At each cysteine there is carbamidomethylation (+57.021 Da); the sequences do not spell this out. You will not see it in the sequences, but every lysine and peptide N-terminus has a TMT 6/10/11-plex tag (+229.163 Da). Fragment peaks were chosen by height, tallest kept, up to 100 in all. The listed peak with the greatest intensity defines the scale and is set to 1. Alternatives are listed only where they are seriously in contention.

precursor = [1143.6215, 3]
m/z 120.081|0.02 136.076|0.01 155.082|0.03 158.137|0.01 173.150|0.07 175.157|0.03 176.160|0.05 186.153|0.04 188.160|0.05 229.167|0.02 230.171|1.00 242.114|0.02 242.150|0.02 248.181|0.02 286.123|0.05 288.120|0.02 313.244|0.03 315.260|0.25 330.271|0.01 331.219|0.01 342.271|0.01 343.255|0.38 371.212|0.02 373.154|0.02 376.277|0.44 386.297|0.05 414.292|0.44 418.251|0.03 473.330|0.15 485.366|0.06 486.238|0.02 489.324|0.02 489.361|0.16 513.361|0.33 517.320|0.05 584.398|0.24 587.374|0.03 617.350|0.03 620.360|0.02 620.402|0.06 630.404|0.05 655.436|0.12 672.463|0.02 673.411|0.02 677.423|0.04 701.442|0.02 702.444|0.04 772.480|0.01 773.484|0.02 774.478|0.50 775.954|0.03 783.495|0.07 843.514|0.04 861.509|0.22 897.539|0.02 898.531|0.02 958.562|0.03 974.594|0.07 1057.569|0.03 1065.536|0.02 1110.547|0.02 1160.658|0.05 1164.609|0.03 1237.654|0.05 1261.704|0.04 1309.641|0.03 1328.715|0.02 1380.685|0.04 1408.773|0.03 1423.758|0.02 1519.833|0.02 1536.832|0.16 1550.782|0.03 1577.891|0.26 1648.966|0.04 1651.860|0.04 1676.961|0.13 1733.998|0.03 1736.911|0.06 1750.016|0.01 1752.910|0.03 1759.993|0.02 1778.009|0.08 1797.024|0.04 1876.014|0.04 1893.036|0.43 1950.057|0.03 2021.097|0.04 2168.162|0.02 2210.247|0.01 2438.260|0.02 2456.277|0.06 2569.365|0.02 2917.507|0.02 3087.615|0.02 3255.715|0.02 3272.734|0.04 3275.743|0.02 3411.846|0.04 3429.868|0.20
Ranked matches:
1) IAVAAQNCYKVTN[+0.9840]GAFTGEISPGMIK - confident, 99%
Formula: C144[13C]12H253N34[15N]3O44S2 | Monoisotopic mass: 3427.8452 Da | Precursor error: -0.7 ppm | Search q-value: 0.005 | Organism: Homo sapiens | Observed mass: 3427.843 Da | Order not shown by the fragments: Y9-K10, G18-E19
Identified fragments:
230.171  intact tag
774.478  y5
376.277  y1
414.292  b2
1893.036  b13
343.255  b1
513.361  b3
1577.891  b10
315.260  a1
584.398  b4
861.509  y6
1536.832  y13
489.361  y2
1676.961  b11
655.436  b5
1778.009  b12
783.495  b6
974.594  y7
485.366  a3
620.402  y3
286.123  int PGM
386.297  a2
1160.658  y9
677.423  y4
1876.014  b13-17
1648.966  a11
1261.704  y10
2021.097  b15
1651.860  y14
155.082  int PG
1057.569  b8
1950.057  b14
1752.910  y15
1408.773  y11
242.114  int SPG
2168.162  b16
120.081  imm. F
2438.260  b19-17
897.539  b7
673.411  int KVTN[+0.9840]
373.154  int SPGM
288.120  int TGE
242.150  int AVA
1759.993  b12-18
1750.016  a12
136.076  imm. Y

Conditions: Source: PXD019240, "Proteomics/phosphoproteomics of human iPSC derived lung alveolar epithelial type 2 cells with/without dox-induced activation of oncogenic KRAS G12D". Source species: Homo sapiens. Conditions of this sample: strain: iPSC line with NKX2-1 GFP and SFTPC tdTomato reporters; material: iPSC-derived alveolar epithelial type 2 cells; genotype: doxycycline-inducible KRAS G12D in AAVS1; extract: whole proteome; tmt mix: doxycycline vs vehicle. The proteins were cleaved with trypsin. Source instrument: Q Exactive HF-X. Charge deconvolution was applied to those fragments whose charge was readable.